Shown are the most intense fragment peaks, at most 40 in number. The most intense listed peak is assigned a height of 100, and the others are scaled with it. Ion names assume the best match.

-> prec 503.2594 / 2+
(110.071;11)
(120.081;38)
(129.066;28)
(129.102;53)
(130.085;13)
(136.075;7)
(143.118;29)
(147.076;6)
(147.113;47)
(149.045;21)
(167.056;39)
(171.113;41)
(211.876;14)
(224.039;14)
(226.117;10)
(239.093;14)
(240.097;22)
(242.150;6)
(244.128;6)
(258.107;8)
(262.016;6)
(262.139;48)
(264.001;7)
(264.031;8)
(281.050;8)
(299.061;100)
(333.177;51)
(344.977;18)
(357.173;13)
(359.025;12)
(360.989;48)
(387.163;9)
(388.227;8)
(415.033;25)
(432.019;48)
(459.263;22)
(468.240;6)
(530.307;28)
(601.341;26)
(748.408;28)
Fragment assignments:
mz,ion
388.227,y4
459.263,y5 +A
530.307,y6 +A
601.341,y7 +A
748.408,y8 +F
258.107,b2 +EQ
240.097,b2-H2O
387.163,b3-H2O
120.081,immonium F
Leading candidate: EQFAAAAAGR(me)
Conf.: high, 85%
Could also be: anything else (very low, 15%)
Molecular formula: C43H68N14O14; Monoisotopic mass: 1004.5039 Da; Precursor error: +0.3 ppm; Share of listed intensity explained: 20%; Backbone bonds with an ion: 5 of 9; Protein's organism: Bacillus subtilis; Observed mass: 1004.504 Da

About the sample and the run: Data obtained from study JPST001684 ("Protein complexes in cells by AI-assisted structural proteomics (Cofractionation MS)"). Species sampled: Bacillus subtilis subsp. subtilis str. 168. Conditions of this sample: strain: 168. Digestion protease: trypsin. The measurements were made on Q Exactive.